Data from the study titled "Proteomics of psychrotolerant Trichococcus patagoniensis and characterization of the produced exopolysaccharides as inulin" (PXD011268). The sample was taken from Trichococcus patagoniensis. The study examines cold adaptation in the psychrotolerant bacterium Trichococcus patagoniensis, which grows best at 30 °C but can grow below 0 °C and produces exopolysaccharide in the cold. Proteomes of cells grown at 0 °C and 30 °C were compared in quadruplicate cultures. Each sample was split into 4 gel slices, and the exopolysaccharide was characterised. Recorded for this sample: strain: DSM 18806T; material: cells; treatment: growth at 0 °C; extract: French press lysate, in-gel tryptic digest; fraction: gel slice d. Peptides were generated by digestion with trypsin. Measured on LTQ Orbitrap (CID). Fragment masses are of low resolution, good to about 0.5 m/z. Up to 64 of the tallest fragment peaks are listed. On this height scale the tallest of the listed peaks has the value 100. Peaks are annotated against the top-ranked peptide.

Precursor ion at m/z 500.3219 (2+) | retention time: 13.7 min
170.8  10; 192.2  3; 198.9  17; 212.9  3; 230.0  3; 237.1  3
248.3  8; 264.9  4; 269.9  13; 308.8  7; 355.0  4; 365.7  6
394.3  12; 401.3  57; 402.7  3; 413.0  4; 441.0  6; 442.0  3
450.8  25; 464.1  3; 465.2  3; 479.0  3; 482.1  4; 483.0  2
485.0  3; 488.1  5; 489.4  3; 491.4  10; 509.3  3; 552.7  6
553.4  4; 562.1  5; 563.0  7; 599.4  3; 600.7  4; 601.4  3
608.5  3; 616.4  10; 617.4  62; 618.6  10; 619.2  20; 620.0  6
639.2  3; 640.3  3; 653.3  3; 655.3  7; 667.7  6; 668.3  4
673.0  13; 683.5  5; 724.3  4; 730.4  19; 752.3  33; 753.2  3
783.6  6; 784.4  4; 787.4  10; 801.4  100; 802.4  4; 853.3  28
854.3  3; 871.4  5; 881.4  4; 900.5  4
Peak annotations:
801.4 → y7
617.4 → y5
401.3 → y7^2
752.3 → b7
853.3 → b8
450.8 → y8^2
730.4 → y6
198.9 → b2
269.9 → b3
491.4 → prec-18^2
900.5 → y8
802.4 → y7+i
753.2 → b7+i
653.3 → b6
854.3 → b8+i
230.0 → y2-18
Match: VVAINRVTK
Reliability: 99%
PTMs: none
Molecular formula: C44H82N14O12
Calculated mass: 998.6237 Da
Precursor mass error: +5.6 ppm
Cleavages seen: 7 of 8
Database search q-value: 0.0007
Protein: Small ribosomal subunit protein uS5 (rpsE, A0A2T5IP79)
Residues: 15-23
Protein's organism: Trichococcus patagoniensis
Observed mass: 998.629 Da
Order not shown by the fragments: N5-R6